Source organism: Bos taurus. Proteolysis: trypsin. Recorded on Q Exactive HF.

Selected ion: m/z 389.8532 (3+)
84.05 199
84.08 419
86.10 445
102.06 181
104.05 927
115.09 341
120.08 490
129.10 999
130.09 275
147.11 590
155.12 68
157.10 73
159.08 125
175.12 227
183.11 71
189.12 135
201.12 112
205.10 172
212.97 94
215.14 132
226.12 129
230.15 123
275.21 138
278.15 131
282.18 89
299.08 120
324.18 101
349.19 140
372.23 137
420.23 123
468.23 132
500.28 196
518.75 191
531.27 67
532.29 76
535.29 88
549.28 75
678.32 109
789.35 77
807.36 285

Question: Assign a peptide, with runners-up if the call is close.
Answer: MTKEEEAAMK - probable, 90%

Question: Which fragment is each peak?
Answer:
E-H2O immonium	84.05
K-NH3 immonium	84.08
E immonium	102.06
M immonium	104.05
y1-H2O	129.10
y1-NH3	130.09
y1	147.11
a2	205.10
y2	278.15
y3	349.19
y4	420.23
y8++	468.23
y9++	518.75
y5	549.28
y6	678.32
y7-H2O	789.35
y7	807.36

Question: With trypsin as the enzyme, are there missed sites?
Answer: 1 in total, after K3.